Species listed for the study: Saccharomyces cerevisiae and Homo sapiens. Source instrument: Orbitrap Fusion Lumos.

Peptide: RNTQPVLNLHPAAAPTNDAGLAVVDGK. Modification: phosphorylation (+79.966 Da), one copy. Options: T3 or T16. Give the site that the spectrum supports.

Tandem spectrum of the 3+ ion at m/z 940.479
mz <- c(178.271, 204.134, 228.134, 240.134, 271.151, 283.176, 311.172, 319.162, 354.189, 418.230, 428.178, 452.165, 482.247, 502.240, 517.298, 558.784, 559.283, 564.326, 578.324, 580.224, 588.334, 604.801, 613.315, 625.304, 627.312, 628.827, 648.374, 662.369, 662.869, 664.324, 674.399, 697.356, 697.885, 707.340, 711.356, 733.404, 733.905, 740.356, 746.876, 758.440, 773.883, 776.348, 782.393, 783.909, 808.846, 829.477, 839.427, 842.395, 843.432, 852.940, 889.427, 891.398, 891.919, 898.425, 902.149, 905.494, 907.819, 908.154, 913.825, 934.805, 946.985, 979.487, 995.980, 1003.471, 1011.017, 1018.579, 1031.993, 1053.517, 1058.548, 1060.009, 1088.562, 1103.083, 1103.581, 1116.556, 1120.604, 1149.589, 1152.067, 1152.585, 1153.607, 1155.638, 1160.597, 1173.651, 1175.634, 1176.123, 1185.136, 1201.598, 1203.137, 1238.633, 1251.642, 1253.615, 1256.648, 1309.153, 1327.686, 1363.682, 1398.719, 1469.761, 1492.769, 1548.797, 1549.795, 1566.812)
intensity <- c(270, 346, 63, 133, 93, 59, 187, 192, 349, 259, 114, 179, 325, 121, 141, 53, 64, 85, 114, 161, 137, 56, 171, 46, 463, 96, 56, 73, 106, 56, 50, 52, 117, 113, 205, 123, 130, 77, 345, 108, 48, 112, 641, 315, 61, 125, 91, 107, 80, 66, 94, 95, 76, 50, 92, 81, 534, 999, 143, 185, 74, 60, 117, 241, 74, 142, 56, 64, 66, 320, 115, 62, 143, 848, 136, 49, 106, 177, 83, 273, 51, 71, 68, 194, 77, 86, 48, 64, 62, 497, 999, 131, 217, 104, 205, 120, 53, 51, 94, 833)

The peptide is RNT(ph)QPVLNLHPAAAPTNDAGLAVVDGK; the site is T3. b10 at 1253.615, y13 at 1256.648 and y17 at 1566.812: consistent with T3, not with T16.

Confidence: 99%
Ions assigned:
- precursor-H3PO4+++ iso1, 908.154
- y13, 1256.648
- b9, 1116.556
- y17, 1566.812
- b14++, 782.393
- precursor-H3PO4+++, 907.819
- b10, 1253.615
- b10++, 627.312
- b3-H3PO4, 354.189
- y2, 204.134
- b13++, 746.876
- b4-H3PO4, 482.247
- b20++, 1060.009
- y17++, 783.909
- b10-H3PO4, 1155.638
- y4, 418.230
- b8, 1003.471
- y14, 1327.686
- b12++, 711.356
- y15, 1398.719
- y24-NH3++, 1176.123
- y3, 319.162
- internal PAAA, 311.172
- precursor-NH3+++, 934.805
- b3, 452.165
- b22++ iso1, 1152.585
- b4, 580.224
- b22-H3PO4++ iso1, 1103.581
- b9-H3PO4, 1018.579
- y5, 517.298
- y6, 588.334
- y23++, 1120.604
- internal PAA, 240.134
- b14-H3PO4++ iso1, 733.905
- y9, 829.477
- b14-H3PO4++, 733.404
- b8++, 502.240
- y16, 1469.761
- b13-H3PO4++, 697.885
- b18++, 995.980
- a9, 1088.562
- b10-H3PO4++, 578.324
- internal PTND, 428.178
- b6, 776.348
- y8, 758.440
- b22++, 1152.067
- b12-H3PO4++ iso1, 662.869
- y13++, 628.827
- y17-NH3, 1549.795
- b7, 889.427
- b2, 271.151
- b23++, 1201.598
- b8-H3PO4, 905.494
- y18-H2O++, 843.432
- b18-H3PO4++, 946.985
- b20-H3PO4++, 1011.017
- b12-H3PO4++, 662.369
- y24-H2O++, 1175.634
- y11, 1058.548
- b9++ iso1, 559.283
- y13-H2O, 1238.633
- internal LN, 228.134
- b22-H3PO4++, 1103.083
- b9++, 558.784
- y17-H2O, 1548.797
- internal PVLNLH, 674.399
- b14-NH3++, 773.883